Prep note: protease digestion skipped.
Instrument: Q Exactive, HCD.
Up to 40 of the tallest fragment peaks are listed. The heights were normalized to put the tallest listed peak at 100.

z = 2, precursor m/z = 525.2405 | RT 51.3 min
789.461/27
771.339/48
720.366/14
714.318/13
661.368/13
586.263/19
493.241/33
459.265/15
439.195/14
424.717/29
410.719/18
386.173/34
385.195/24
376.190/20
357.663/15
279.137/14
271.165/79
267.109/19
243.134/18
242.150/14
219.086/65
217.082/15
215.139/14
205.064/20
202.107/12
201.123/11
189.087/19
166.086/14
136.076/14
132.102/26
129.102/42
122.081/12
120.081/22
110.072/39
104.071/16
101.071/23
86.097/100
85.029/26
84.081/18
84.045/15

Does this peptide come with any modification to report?
Yes. The peptide carries the following: oxidation on M8.

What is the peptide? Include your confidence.
HETAFQGM[Oxidation]L, probability 0.99

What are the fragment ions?
132.102 [y1], 279.137 [y2], 267.109 [b2], 439.195 [b4], 586.263 [b5], 714.318 [b6], 357.663 [b6(2+)], 771.339 [b7], 386.173 [b7(2+)], 215.139 [y2-CH4SO], 493.241 [prec-CH4SO(2+)], 84.045 [immonium E-H2O], 86.097 [immonium L/I], 101.071 [immonium Q], 110.072 [immonium H], 120.081 [immonium F]